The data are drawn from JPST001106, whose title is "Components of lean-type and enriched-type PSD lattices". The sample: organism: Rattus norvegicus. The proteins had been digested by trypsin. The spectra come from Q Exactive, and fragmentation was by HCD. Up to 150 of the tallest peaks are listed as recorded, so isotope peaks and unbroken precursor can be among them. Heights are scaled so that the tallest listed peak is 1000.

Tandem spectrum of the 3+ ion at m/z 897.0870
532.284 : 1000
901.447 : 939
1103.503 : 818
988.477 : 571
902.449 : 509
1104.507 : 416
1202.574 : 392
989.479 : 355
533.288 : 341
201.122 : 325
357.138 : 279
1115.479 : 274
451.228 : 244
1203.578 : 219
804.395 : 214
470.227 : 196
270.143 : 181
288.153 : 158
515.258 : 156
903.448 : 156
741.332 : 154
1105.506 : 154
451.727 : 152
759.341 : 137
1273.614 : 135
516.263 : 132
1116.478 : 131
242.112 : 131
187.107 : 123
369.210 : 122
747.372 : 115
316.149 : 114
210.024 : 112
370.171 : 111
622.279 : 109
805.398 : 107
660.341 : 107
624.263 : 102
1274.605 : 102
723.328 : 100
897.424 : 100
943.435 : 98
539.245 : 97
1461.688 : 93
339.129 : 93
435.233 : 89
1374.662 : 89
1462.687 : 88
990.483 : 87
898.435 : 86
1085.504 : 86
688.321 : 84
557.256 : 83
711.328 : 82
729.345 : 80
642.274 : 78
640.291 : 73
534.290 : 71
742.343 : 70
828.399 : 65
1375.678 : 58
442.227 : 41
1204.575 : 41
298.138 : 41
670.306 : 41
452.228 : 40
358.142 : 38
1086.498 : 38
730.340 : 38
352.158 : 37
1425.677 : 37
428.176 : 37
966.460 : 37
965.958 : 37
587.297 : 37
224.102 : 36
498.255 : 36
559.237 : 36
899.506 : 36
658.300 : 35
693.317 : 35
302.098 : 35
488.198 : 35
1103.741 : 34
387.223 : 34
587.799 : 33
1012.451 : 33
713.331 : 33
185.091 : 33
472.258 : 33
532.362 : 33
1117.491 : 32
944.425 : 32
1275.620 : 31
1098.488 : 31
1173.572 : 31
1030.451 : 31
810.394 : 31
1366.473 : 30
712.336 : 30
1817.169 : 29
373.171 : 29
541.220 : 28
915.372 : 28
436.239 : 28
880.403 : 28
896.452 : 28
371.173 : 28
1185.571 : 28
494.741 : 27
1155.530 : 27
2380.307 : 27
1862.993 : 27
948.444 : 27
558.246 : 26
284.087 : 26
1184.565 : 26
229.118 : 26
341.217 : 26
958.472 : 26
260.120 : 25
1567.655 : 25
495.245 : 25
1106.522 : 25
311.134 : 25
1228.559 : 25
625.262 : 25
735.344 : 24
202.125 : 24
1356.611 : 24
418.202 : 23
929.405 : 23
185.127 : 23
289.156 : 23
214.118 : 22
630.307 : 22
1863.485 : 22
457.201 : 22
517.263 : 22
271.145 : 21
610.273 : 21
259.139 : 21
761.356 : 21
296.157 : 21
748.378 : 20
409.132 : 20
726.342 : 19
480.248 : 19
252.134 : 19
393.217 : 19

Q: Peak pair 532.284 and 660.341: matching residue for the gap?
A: They sit 128.057 apart, and that matches glutamine (Q) (residue mass 128.059).

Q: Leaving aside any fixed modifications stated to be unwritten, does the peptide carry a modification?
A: Negative.

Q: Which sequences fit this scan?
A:
1) TVSVEGDAPGSDLSTAVDSPGSQPPYR (confident, 99%)

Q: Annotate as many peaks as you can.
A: y3 (435.233), y4 (532.284), y5 (660.341), y6 (747.372), y7 (804.395), y8 (901.447), y8 2+ (451.228), y9 (988.477), y9 2+ (494.741), y10 (1103.503), y11 (1202.574), y12 (1273.614), y13 (1374.662), y14 (1461.688), y19 2+ (965.958), b2 (201.122), b3 (288.153), b4 (387.223), b8 (759.341), b12 (1115.479), b13 (1228.559), y3-NH3 (418.202), y4-NH3 (515.258), y8-H2O 2+ (442.227), y10-H2O (1085.504), y11-H2O (1184.565), y17-NH3 2+ (880.403), b3-H2O (270.143), b4-H2O (369.210), b5-H2O (498.255), b7-H2O (670.306), b8-H2O (741.332), internal SP (185.091), internal VS (187.107), internal PGS-H2O (224.102), internal VE (229.118), internal PGS (242.112), internal STA (260.120), internal EGD-H2O (284.087), internal SVE-H2O (298.138), internal EGD (302.098), internal SVE (316.149), internal PGSD (357.138), internal PGSQ (370.171), internal SVEG (373.171), internal PGSDLS (557.256), b2 isotope (202.125), b3-H2O isotope (271.145), b3 isotope (289.156), internal PGSD isotope (358.142), internal PGSQ isotope (371.173), y3 isotope (436.239), y8 2+ isotope (451.727), y8 2+ 2nd isotope (452.228), y9 2+ isotope (495.245), y4 isotope (533.288), y4 2nd isotope (534.290), y6 isotope (748.378), y7 isotope (805.398), y8 isotope (902.449), y8 2nd isotope (903.448), y19 2+ isotope (966.460), y9 isotope (989.479), y9 2nd isotope (990.483), y10-H2O isotope (1086.498), y10 isotope (1104.507), y10 2nd isotope (1105.506), b12 isotope (1116.478), b12 2nd isotope (1117.491), y11-H2O isotope (1185.571), y11 isotope (1203.578), y11 2nd isotope (1204.575), y14 isotope (1462.687)